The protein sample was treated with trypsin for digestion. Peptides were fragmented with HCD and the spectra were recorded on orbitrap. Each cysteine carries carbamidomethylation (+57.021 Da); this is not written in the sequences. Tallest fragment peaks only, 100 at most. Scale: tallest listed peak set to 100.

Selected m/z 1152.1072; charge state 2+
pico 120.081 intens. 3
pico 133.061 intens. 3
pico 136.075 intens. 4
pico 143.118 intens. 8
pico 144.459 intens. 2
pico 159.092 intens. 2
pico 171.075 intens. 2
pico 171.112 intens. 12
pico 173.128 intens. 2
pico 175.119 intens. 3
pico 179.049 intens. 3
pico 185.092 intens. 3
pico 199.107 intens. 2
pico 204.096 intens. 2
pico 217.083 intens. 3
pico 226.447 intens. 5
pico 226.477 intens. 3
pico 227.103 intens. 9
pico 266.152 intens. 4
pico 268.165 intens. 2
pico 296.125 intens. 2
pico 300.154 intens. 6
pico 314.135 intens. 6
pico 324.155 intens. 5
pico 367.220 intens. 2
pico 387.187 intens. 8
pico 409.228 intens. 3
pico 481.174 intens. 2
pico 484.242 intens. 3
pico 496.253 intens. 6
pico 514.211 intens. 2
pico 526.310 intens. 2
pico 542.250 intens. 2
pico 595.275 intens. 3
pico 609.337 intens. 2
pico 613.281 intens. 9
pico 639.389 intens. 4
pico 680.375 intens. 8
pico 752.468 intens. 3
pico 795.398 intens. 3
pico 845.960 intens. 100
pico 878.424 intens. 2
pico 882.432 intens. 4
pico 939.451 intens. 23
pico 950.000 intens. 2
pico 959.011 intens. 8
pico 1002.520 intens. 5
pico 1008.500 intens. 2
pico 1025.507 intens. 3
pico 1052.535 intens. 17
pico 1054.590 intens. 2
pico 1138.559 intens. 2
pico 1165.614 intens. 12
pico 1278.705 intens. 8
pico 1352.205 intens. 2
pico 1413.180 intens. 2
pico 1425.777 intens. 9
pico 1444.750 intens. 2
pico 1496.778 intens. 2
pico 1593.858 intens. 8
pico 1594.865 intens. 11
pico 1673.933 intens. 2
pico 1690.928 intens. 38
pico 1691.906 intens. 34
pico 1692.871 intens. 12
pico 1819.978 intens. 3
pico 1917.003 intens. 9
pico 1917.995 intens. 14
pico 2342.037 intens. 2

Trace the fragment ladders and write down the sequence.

The uncharged mass of the precursor at m/z 1152.1072 (2+) is 2302.200 Da.

y ladder as read from the C-terminus, with water plus a proton (19.018) as the base:
y1 175.119: +156.101 = R
y(n) 496.253: +321.134 = a gap (residues unknown)
y(n) 609.337: +113.084 = L/I
y(n) 680.375: +71.038 = A
y(n) 795.398: +115.023 = D
y(n) 882.432: +87.034 = S
y(n) 939.451: +57.019 = G
y(n) 1052.535: +113.084 = L/I
y(n) 1165.614: +113.079 = L/I
y(n) 1278.705: +113.091 = L/I
y(n) 1425.777: +147.072 = F
y(n) 1593.858: +168.081 = possibly A + P (order not shown)
y(n) 1690.928: +97.070 = P
y(n) 1819.978: +129.050 = E
Last y -> MH+ (whole peptide): 483.23 = a gap (residues unknown)

Stepping through the b ions from the N-terminus, beginning from a proton (1.007):
b2 171.112: +170.105 = possibly A + V, or G + L/I (order not shown)
b3 300.154: +129.042 = E
b4 387.187: +87.033 = S
b5 484.242: +97.055 = P
b6 613.281: +129.039 = E
b(n) 878.424: +265.143 = possibly H + K (order not shown)
b(n) 1025.507: +147.083 = F

Putting the steps together: [170.105]ESPEP[168.081]FLLLGSDAL[321.134]R. This is not a full sequence. L = Leu or Ile.

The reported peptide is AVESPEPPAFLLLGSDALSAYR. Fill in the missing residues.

170.105 = AV (calculated 170.106)
168.081 = PA (calculated 168.090)
321.134 = SAY (calculated 321.132)
Its calculated mass is 2302.185 Da, and the precursor gives 2302.200.

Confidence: probable, 90%
Fragment matches: 175.119 is y1, 496.253 is y4, 609.337 is y5, 680.375 is y6, 795.398 is y7, 882.432 is y8, 939.451 is y9, 1052.535 is y10, 1165.614 is y11, 1278.705 is y12, 1425.777 is y13, 1593.858 is y15, 1690.928 is y16, 845.960 is y16 2+, 1819.978 is y17, 1917.003 is y18, 959.011 is y18 2+, 1002.520 is y19 2+, 171.112 is b2, 300.154 is b3, 387.187 is b4, 484.242 is b5, 613.281 is b6, 878.424 is b9, 1025.507 is b10, 1138.559 is b11, 950.000 is y18-H2O 2+, 595.275 is b6-H2O, 143.118 is a2, 185.092 is internal SP, 199.107 is internal PE-CO, 217.083 is internal ES, 227.103 is internal PE, 266.152 is internal PPA, 296.125 is internal ESP-H2O, 314.135 is internal ESP, 324.155 is internal PEP, 639.389 is internal PPAFLL, 120.081 is F immonium, 136.075 is Y immonium, 1594.865 is y15 isotope, 1917.995 is y18 isotope